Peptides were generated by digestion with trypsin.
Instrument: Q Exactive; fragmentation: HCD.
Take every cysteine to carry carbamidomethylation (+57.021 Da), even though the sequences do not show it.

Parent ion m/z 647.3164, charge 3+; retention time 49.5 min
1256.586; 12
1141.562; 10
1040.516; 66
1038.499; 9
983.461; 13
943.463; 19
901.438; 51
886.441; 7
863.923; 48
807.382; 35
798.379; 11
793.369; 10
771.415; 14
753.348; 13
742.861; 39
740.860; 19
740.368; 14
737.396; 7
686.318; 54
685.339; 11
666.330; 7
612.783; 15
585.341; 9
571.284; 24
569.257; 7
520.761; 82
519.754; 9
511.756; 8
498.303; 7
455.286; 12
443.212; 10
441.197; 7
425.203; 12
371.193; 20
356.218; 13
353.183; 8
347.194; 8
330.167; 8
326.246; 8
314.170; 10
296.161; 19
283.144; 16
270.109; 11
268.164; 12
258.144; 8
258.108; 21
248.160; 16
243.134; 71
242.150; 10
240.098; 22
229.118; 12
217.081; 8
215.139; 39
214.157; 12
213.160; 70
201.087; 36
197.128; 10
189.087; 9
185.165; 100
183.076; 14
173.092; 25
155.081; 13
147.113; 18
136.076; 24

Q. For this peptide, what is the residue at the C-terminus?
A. The residue is lysine (K).

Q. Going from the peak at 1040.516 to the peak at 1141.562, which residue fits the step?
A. Gap of 101.046 observed, consistent with residue mass 101.048 for threonine (T).

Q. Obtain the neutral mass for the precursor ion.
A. Mass (neutral) 1938.927 Da, computed as (m/z − 1.00728) × 3.

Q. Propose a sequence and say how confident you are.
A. EALEQLDTPGDWSHLTK
Chance of being right: 0.99

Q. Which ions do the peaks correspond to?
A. {"520.761": "y9++", "1040.516": "y9+", "201.087": "b2+", "173.092": "a2+", "571.284": "y10++", "371.193": "internal LEQ", "296.161": "b3-H2O+", "943.463": "y8+", "740.860": "y13-NH3++", "147.113": "y1+", "248.160": "y2+", "183.076": "b2-H2O+", "771.415": "y6+", "740.368": "y13-H2O++", "1256.586": "y11+", "425.203": "b4-H2O+", "270.109": "internal PGD", "685.339": "y12++", "1141.562": "y10+", "314.170": "b3+", "443.212": "b4+", "585.341": "y5+", "353.183": "internal LEQ-H2O", "511.756": "y9-H2O++", "330.167": "internal LDT", "498.303": "y4+", "886.441": "y7+"}
Likely interfering peptide: LVIEIFADHPGQSGGAAEK (3+), giving b2+ 213.160, b3+ 326.246, y3+ 347.194, b4+ 455.286, y10+ 901.438, y11+ 1038.499